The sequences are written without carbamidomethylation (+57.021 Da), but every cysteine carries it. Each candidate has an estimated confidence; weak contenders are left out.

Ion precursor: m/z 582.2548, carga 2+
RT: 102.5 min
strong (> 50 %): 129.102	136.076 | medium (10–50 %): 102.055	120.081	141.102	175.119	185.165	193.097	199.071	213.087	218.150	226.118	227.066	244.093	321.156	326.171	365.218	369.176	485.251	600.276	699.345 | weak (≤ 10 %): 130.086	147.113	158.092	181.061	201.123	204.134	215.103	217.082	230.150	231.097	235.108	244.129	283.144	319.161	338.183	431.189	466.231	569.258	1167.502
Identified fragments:
y1 +R: 175.119
y2 +Y: 338.183
y3 +F: 485.251
y4 +D: 600.276
y5 +V: 699.345
y1-NH3: 158.092
y2-NH3: 321.156
b2-H2O: 227.066
a1: 102.055
a2: 217.082
internal VD: 215.103
imm F: 120.081
imm Y: 136.076
Peptide call: EDGYVDFYR (prob. 0.99)
Theoretical neutral mass: 1162.4931 Da
Protein: Fibrinogen-related protein (FREP_G1.8, E5KXF1)

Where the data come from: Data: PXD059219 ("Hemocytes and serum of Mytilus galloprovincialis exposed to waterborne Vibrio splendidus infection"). The biological material was derived from Mytilus galloprovincialis. Experimental condition: run type: fraction series; material: hemocytes; tmt mix: 5 control and 5 Vibrio splendidus infected pools; fraction: high pH fraction 1. The proteins underwent trypsin digestion. The peptides were measured on LTQ Orbitrap Elite.